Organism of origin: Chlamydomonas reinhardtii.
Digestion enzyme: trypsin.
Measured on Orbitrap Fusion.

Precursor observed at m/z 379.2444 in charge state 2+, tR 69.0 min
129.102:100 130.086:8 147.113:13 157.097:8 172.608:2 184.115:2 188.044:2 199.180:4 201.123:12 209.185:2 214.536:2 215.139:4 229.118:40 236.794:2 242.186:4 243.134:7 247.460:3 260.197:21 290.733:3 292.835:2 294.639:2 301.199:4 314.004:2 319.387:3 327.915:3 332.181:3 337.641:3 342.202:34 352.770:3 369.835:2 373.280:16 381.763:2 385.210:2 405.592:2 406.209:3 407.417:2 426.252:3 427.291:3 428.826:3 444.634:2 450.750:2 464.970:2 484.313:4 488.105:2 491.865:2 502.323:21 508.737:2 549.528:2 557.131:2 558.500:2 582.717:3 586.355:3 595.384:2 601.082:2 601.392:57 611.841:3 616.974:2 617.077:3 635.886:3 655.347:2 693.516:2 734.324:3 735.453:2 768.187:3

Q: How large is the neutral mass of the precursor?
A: From (m/z − 1.00728) × 2 we get 756.474 Da.

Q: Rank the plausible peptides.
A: {"GVVELLK": 0.98}

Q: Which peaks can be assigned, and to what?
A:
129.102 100 a2+
130.086 8 y1-NH3+
147.113 13 y1+
157.097 8 b2+
172.608 2 unknown
184.115 2 unknown
188.044 2 unknown
199.180 4 unknown
201.123 12 internal VE-CO
209.185 2 unknown
214.536 2 unknown
215.139 4 internal EL-CO
229.118 40 internal VE
236.794 2 unknown
242.186 4 y2-H2O+
243.134 7 internal EL
247.460 3 unknown
260.197 21 y2+
290.733 3 unknown
292.835 2 unknown
294.639 2 unknown
301.199 4 y5++
314.004 2 unknown
319.387 3 unknown
327.915 3 unknown
332.181 3 unknown
337.641 3 unknown
342.202 34 internal VEL
352.770 3 unknown
369.835 2 unknown
373.280 16 y3+
381.763 2 unknown
385.210 2 b4+
405.592 2 unknown
406.209 3 unknown
407.417 2 unknown
426.252 3 unknown
427.291 3 unknown
428.826 3 unknown
444.634 2 unknown
450.750 2 unknown
464.970 2 unknown
484.313 4 y4-H2O+
488.105 2 unknown
491.865 2 unknown
502.323 21 y4+
508.737 2 unknown
549.528 2 unknown
557.131 2 unknown
558.500 2 unknown
582.717 3 unknown
586.355 3 unknown
595.384 2 unknown
601.082 2 unknown
601.392 57 y5+
611.841 3 unknown
616.974 2 unknown
617.077 3 unknown
635.886 3 unknown
655.347 2 unknown
693.516 2 unknown
734.324 3 unknown
735.453 2 unknown
768.187 3 unknown

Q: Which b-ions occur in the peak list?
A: b2 and b4.

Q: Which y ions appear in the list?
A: y1, y2, y3, y4 and y5.